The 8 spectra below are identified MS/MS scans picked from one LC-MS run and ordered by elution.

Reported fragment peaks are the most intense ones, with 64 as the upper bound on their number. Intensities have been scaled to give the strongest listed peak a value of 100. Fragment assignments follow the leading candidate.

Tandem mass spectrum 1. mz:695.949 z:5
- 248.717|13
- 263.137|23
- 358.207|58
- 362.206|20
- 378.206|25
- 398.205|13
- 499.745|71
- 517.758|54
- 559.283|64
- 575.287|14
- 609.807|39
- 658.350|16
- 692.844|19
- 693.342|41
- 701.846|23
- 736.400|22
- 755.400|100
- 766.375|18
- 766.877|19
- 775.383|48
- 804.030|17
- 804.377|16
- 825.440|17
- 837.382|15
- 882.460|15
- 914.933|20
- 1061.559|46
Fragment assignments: b2 at 263.137 | y3 at 358.207 | b3 at 362.206 | y7(2+) at 378.206 | PVSN internal at 398.205 | y5 at 559.283 | b10(2+) at 609.807 | y6 at 658.350 | b12-H2O(2+) at 692.844 | b12-NH3(2+) at 693.342 | b12(2+) at 701.846 | y7 at 755.400 | b13-H2O(2+) at 766.375 | b13-NH3(2+) at 766.877 | b13(2+) at 775.383 | b21(3+) at 804.030 | y17(2+) at 882.460
Likeliest peptide: YVVVHRPHDDPSFYDTDASAHVLVPVSNPNK - 0.90
Intensity explained: 66% | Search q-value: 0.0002 | Organism: Saccharomyces cerevisiae

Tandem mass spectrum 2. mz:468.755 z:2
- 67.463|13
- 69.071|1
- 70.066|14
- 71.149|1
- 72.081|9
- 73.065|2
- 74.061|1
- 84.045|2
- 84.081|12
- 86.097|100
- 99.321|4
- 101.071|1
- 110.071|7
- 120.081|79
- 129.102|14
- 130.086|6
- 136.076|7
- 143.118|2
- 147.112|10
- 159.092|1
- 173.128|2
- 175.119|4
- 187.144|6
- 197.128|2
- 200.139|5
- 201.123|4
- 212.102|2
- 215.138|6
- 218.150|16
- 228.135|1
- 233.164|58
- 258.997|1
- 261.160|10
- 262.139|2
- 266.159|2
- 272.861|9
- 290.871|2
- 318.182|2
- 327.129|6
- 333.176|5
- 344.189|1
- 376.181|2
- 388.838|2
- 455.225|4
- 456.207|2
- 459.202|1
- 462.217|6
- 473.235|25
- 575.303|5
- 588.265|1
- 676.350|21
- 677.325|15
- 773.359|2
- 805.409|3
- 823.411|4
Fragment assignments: imm. T at 74.061 | imm. E-H2O at 84.045 | imm. K-NH3 at 84.081 | imm. L/I at 86.097 | imm. F at 120.081 | y1-H2O at 129.102 | y1-NH3 at 130.086 | y1 at 147.112 | TL-CO internal at 187.144 | TL-H2O internal at 197.128 | y2-H2O at 200.139 | y2-NH3 at 201.123 | TL internal at 215.138 | y2 at 218.150 | a2 at 233.164 | b2 at 261.160 | y3 at 333.176 | y4 at 462.217 | y5 at 575.303 | y6 at 676.350 | y7-H2O at 805.409 | y7 at 823.411
Likeliest peptide: LFTLEDAK - 0.99
Intensity explained: 72% | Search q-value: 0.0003 | Organism: Saccharomyces cerevisiae

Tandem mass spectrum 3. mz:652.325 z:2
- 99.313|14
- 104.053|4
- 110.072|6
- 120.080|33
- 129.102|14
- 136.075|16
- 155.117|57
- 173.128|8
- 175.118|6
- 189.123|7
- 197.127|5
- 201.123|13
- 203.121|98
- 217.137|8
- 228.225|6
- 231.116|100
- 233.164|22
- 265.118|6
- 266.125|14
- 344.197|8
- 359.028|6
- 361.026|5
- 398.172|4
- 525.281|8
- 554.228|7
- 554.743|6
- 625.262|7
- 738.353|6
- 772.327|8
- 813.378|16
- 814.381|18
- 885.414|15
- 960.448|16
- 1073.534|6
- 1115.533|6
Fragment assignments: imm. M at 104.053 | imm. H at 110.072 | imm. F at 120.080 | y2 at 189.123 | a2 at 203.121 | b2 at 231.116 | HQ internal at 266.125 | b3 at 344.197 | y5 at 525.281 | y8 at 813.378 | y9 at 960.448 | y10 at 1073.534 | b10 at 1115.533
Likeliest peptide: VMLFSSNHQALG - 0.90
Intensity explained: 56% | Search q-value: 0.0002 | Organism: Saccharomyces cerevisiae

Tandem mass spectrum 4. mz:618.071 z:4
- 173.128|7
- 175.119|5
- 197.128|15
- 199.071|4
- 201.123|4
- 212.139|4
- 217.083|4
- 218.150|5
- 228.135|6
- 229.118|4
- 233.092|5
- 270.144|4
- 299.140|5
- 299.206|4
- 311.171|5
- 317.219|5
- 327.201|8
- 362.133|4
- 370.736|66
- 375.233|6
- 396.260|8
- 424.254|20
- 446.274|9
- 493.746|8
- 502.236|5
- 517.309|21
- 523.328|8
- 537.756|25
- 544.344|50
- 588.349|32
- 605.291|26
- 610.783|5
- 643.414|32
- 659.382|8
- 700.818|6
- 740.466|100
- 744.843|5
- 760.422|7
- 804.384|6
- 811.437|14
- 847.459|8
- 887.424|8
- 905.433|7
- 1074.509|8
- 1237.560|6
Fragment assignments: PV internal at 197.128 | SE-H2O internal at 199.071 | y2-NH3 at 201.123 | SE internal at 217.083 | y2 at 218.150 | GGL internal at 228.135 | y3-H2O at 299.206 | PVGG internal at 311.171 | y3 at 317.219 | VGGL internal at 327.201 | y8(2+) at 370.736 | PVGGL internal at 424.254 | b8(2+) at 502.236 | b9(2+) at 537.756 | y6 at 544.344 | y7 at 643.414 | b11(2+) at 700.818 | y8 at 740.466 | b9 at 1074.509 | b10 at 1237.560
Likeliest peptide: KDVHFTQM(+15.99)AYYSEIPVGGLVAK - 0.90
Intensity explained: 63% | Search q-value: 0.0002 | Organism: Saccharomyces cerevisiae

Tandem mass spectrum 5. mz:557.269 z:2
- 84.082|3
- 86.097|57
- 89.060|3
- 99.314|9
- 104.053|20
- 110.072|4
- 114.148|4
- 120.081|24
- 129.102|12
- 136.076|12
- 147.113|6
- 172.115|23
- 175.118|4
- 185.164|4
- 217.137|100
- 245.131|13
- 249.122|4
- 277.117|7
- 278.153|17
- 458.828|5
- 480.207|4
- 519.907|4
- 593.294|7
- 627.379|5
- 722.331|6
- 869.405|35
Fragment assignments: imm. K-NH3 at 84.082 | imm. L/I at 86.097 | imm. M at 104.053 | imm. F at 120.081 | y1-H2O at 129.102 | y1 at 147.113 | a2 at 217.137 | b2 at 245.131 | FE-CO internal at 249.122 | FE internal at 277.117 | y2 at 278.153 | y4 at 480.207 | y5 at 593.294 | y6 at 722.331 | y7 at 869.405
Likeliest peptide: MIFELSDMK - 0.99
Intensity explained: 80% | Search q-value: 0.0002 | Organism: Saccharomyces cerevisiae

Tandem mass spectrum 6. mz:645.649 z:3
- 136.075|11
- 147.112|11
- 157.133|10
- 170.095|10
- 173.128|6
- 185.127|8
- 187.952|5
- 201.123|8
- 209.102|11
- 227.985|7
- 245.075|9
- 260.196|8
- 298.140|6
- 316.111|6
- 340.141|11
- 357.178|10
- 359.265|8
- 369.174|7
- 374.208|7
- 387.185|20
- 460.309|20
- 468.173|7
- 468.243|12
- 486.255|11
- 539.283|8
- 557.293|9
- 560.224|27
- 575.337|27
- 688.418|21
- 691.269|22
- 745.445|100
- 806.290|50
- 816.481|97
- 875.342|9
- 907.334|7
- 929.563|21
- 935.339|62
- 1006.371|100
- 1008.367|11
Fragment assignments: imm. Y at 136.075 | y1 at 147.112 | AL-CO internal at 157.133 | TV-CO internal at 173.128 | AL internal at 185.127 | TV internal at 201.123 | b2 at 209.102 | DE internal at 245.075 | y2 at 260.196 | DEA internal at 316.111 | b3 at 340.141 | AGLD internal at 357.178 | y3 at 359.265 | GLDT internal at 387.185 | y4 at 460.309 | b8(2+) at 468.173 | b5 at 560.224 | y5 at 575.337 | y6 at 688.418 | b6 at 691.269 | y7 at 745.445 | b7 at 806.290 | y8 at 816.481 | y9 at 929.563 | b8 at 935.339 | b9 at 1006.371
Likeliest peptide: AHMGYMDEALAGLDTVIK - 0.99
Intensity explained: 86% | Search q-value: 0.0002 | Organism: Saccharomyces cerevisiae

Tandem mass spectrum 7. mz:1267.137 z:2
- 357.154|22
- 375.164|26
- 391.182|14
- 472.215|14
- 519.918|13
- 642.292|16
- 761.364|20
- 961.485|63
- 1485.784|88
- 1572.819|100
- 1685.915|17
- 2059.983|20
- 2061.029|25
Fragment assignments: b3-H2O at 357.154 | b3 at 375.164 | y3 at 391.182 | b6-H2O at 642.292 | y6 at 761.364 | y8 at 961.485 | y13 at 1485.784 | b15 at 1572.819 | y15 at 1685.915
Likeliest peptide: STWVGESTISPSNILSLEQLDEK - 0.90
Intensity explained: 84% | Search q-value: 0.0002 | Organism: Saccharomyces cerevisiae

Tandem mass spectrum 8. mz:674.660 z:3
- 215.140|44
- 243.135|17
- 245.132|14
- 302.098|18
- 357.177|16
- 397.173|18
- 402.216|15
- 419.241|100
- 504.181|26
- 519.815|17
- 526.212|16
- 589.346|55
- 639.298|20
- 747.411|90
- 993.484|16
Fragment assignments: a2 at 215.140 | b2 at 243.135 | LM internal at 245.132 | EGD internal at 302.098 | LQD internal at 357.177 | y3-NH3 at 402.216 | y3 at 419.241 | b5-H2O at 526.212 | y5 at 589.346 | b6-H2O at 639.298 | y7 at 747.411 | y9 at 993.484
Likeliest peptide: ELEGDLMLQDMGTGIPFR - 0.90
Intensity explained: 87% | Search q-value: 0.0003 | Organism: Saccharomyces cerevisiae

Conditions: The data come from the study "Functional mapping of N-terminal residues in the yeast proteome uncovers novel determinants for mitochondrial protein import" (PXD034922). Origin (species): Saccharomyces cerevisiae. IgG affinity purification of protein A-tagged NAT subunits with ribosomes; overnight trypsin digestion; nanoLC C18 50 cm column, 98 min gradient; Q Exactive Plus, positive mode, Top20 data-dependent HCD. Digestion protease: trypsin. The peptide ions were fragmented by HCD.